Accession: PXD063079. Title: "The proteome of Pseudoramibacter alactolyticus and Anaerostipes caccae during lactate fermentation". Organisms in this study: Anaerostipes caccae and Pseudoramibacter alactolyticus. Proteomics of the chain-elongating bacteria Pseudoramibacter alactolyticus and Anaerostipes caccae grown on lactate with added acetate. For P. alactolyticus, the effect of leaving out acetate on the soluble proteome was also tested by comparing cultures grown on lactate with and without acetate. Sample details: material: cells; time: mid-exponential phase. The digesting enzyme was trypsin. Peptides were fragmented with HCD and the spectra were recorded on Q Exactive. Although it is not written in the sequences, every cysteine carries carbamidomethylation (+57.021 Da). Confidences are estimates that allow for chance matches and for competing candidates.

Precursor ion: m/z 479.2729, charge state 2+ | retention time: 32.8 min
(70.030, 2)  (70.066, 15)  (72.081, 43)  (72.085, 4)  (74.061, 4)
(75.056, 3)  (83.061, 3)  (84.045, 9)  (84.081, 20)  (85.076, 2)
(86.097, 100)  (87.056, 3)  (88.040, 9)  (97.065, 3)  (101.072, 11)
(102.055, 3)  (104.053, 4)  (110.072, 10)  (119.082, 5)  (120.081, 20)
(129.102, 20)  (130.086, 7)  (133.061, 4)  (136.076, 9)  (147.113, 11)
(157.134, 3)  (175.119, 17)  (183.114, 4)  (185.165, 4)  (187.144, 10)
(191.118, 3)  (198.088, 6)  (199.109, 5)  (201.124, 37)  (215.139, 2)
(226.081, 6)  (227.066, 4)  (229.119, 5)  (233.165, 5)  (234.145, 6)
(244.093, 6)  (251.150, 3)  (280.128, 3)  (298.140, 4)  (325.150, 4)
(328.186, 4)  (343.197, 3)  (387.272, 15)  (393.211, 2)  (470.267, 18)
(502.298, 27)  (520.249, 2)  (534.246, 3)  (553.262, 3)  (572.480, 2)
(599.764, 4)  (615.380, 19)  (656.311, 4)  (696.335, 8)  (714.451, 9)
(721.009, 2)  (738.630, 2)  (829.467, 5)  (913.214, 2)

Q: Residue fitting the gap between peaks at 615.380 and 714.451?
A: They sit 99.071 apart, and that matches valine (V) (residue mass 99.068).

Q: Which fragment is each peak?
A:
175.119,y1 +R
387.272,y3 +LV
502.298,y4 +D
615.380,y5 +I
714.451,y6 +V
244.093,b2 +QD
226.081,b2-H2O
227.066,b2-NH3
325.150,b3-H2O
553.262,b5-H2O
101.072,a1
470.267,prec-H2O 2+
201.124,int(ID-CO)
229.119,int(ID)
328.186,int(DVI)
72.081,imm V
84.045,imm Q-NH3
86.097,imm L/I
88.040,imm D

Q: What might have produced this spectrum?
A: QDVIDLVR (firm)

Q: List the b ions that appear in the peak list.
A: b2.

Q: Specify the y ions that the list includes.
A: y1, y3, y4, y5 and y6.